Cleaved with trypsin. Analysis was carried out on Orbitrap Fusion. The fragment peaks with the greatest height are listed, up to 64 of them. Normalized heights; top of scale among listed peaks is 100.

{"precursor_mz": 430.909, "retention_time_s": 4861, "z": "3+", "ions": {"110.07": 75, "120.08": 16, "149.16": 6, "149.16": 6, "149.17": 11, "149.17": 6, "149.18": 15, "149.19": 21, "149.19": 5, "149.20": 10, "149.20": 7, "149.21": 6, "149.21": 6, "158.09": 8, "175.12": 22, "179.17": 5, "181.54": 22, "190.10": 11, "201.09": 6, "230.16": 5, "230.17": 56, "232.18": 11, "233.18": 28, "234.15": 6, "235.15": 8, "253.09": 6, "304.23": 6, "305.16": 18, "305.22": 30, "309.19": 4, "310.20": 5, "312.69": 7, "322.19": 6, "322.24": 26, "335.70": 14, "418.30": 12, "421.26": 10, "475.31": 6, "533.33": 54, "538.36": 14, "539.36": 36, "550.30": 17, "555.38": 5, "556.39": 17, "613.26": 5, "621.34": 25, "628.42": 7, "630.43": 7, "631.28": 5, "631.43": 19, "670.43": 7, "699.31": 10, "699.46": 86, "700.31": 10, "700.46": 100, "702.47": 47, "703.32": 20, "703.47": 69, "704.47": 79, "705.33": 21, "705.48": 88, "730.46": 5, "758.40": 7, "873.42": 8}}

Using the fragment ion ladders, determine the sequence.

Precursor: m/z 430.909; charge: 3+; neutral mass: 1289.705 Da.

y series (read from the C-terminus; start 19.018, water plus a proton):
y1 175.12: +156.10 = R
y2 322.19: +147.07 = F
y3 421.26: +99.07 = V
y4 550.30: +129.04 = E
y5 621.34: +71.04 = A
y6 758.40: +137.06 = H
y7 873.42: +115.02 = D
Last y ion to whole peptide (MH+): 417.29 = L/I with the terminal +304.21

b series, read from the N-terminus, beginning at a proton (1.007):
b1 418.30: +417.29 = L/I with the terminal +304.21
b2 533.33: +115.03 = D

The assignment is [TMTpro]-LDHAEVFR, and calculation gives its mass as 1289.705 Da. The masses do not tell L from I, so that choice is not read from the ladders.

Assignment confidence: very strong
Interpreted peaks:
- immonium H, 110.07
- b2, 533.33
- intact tag, 305.22
- y5, 621.34
- y1, 175.12
- y2-NH3, 305.16
- y4, 550.30
- immonium F, 120.08
- b3++, 335.70
- b1, 418.30
- y3, 421.26
- y1-NH3, 158.09
- y7, 873.42
- y6, 758.40
- y2, 322.19